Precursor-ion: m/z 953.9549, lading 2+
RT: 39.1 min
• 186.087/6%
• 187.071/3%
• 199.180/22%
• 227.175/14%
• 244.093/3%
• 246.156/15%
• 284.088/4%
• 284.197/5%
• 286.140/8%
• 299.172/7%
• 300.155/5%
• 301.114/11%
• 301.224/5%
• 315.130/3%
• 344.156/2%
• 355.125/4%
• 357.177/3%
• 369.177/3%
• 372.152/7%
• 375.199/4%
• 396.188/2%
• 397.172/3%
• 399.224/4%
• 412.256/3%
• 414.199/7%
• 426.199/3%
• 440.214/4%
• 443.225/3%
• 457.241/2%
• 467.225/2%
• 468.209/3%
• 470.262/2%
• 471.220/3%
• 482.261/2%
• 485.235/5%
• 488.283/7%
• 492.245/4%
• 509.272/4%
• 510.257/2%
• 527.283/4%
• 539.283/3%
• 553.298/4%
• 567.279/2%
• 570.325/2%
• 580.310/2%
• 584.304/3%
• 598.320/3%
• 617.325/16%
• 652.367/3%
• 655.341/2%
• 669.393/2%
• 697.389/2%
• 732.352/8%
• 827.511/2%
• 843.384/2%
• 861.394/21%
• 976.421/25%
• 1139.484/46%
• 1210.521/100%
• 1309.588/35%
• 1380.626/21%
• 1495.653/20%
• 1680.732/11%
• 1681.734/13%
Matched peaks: internal GQ 186.09; internal DA 187.07; a2 199.18; b2 227.18; internal QD 244.09; y2 246.16; b3 284.20; internal DAV 286.14; internal LGQ 299.17; internal GQD 301.11; internal QDA 315.13; internal DAVA 357.18; internal GQDA 372.15; y3 375.20; b4 412.26; internal LGQD 414.20; y4 488.28; b5-H2O 509.27; b5-NH3 510.26; b5 527.28; a6 570.33; b6-H2O 580.31; b6 598.32; y5 617.33; a7 669.39; b7 697.39; y6 732.35; y7-H2O 843.38; y7 861.39; y8 976.42; y9 1139.48; y10 1210.52; y11 1309.59; y12 1380.63; y13 1495.65; y15 1680.73; y15 isotope 1681.73
Suggested sequence: LLGQDAVAYDEDELEAR
Estimated confidence: very high, 99%
Modifications: none; Share of listed intensity explained: 85%; Bonds covered: 14 of 16; Protein: D-lactate dehydrogenase (cytochrome) (CTHT_0020690, G0S3E2); Neutral mass: 1905.895 Da; Order not shown by the fragments: A16-R17

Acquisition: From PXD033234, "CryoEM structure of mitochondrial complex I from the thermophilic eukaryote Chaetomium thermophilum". Biological source: Thermochaetoides thermophila. Sample details: material: purified mitochondrial complex I. Proteins were subjected to digestion with trypsin. The spectra come from Orbitrap Fusion Lumos, and fragmentation was by HCD.